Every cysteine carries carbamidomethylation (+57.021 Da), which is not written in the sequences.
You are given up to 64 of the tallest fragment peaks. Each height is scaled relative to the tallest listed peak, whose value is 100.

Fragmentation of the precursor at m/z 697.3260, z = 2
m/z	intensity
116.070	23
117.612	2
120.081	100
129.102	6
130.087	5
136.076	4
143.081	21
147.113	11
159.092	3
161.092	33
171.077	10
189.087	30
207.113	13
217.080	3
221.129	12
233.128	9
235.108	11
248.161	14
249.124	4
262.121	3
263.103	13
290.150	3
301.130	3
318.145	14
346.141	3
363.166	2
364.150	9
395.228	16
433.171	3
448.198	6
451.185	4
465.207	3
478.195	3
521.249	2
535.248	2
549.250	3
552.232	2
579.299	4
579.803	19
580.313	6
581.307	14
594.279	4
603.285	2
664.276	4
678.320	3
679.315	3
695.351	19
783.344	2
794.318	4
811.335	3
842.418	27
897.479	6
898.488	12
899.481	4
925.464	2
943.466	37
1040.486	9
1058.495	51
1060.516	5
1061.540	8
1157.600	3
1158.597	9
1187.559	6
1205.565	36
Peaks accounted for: 120.08 = immonium F, 129.10 = y1-H2O, 130.09 = y1-NH3, 147.11 = y1, 159.09 = immonium W, 161.09 = a2, 171.08 = b2-H2O, 189.09 = b2, 217.08 = int DT, 221.13 = int TF-CO, 235.11 = int FD-CO, 248.16 = y2, 249.12 = int TF, 262.12 = int FN, 263.10 = int FD, 301.13 = int NW, 318.15 = b3-H2O, 346.14 = int TFD-H2O, 363.17 = int TFN, 364.15 = int TFD, 395.23 = y3, 433.17 = b4-H2O, 448.20 = int FNW, 451.19 = b4, 478.20 = int DTFN, 552.23 = b5, 581.31 = y4, 594.28 = y9-H2O 2+, 603.29 = y9 2+, 678.32 = y5-NH3, 695.35 = y5, 842.42 = y6, 925.46 = y7-H2O, 943.47 = y7, 1040.49 = y8-H2O, 1058.50 = y8, 1187.56 = y9-H2O, 1205.57 = y9
Leading candidate: STFDTFNWFTK - 0.99
Modified residues: none; Precursor error: +1.7 ppm; Share of listed intensity explained: 75%; Cleavages seen: 9 of 10; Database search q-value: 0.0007; Neutral mass: 1392.637 Da; Stretches of unproven order: S1-T2

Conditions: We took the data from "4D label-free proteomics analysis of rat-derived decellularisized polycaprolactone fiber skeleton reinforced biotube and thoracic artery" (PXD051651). This one is from Rattus norvegicus. Sample details: material: decellularized polycaprolactone fiber reinforced biotube. Proteins were proteolysed with trypsin. Peptides were fragmented with HCD and the spectra were recorded on Orbitrap Fusion.